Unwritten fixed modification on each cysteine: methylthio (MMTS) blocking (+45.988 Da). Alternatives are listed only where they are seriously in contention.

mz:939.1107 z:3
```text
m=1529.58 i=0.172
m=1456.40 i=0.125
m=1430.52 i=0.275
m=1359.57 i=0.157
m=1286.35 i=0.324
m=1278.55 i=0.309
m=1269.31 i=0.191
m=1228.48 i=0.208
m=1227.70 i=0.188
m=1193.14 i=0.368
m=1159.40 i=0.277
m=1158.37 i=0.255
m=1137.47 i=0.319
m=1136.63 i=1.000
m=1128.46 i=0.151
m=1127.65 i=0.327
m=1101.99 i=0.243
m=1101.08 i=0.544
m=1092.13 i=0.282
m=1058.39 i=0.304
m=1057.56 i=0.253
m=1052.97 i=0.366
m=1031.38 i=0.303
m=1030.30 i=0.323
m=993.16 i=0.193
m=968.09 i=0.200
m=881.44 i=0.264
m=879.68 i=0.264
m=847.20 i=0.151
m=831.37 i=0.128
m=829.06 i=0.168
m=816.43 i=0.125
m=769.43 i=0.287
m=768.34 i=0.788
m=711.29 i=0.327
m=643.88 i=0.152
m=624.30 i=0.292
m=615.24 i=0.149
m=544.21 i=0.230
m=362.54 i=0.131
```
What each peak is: 624.30 y5; 711.29 y6; 768.34 y7; 881.44 y8; 1030.30 y9; 1158.37 y10; 1286.35 y11; 643.88 y11^2; 1456.40 y13; 829.06 y15^2; 879.68 y16^2; 993.16 y18^2; 1057.56 y19^2; 1101.08 y20^2; 1136.63 y21^2; 1193.14 y22^2; 544.21 b5; 615.24 b6; 831.37 b8; 1058.39 b10; 1159.40 b11; 1359.57 b13; 1430.52 b14; 1529.58 b15; 968.09 b18^2; 1052.97 b20^2; 1227.70 b23^2; 1278.55 b24^2; 1092.13 y20-H2O^2; 1127.65 y21-H2O^2; 1228.48 b12-H2O; 1269.31 y11-NH3 or b24-H2O^2; 769.43 y7 isotope
Possible peptides:
- GLEMIASENITSLAVQQCLGSCLTNK: 0.99
Formula: C115H199N31O40S5
Error: +0.3 ppm
Backbone bonds with an ion: 18 of 25
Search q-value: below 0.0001
Source protein: Serine hydroxymethyltransferase (BEMITA_LOCUS12889, A0A7S5HGG8)
Measured neutral mass: 2814.310 Da

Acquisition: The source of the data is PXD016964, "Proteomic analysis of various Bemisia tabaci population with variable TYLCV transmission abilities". The sample was prepared from Bemisia tabaci. Recorded for this sample: material: whole adult insects; medium: cotton seedlings. The sample was digested using trypsin. Instrument used: LTQ Orbitrap Velos. Fragment masses are of low resolution, good to about 0.5 m/z.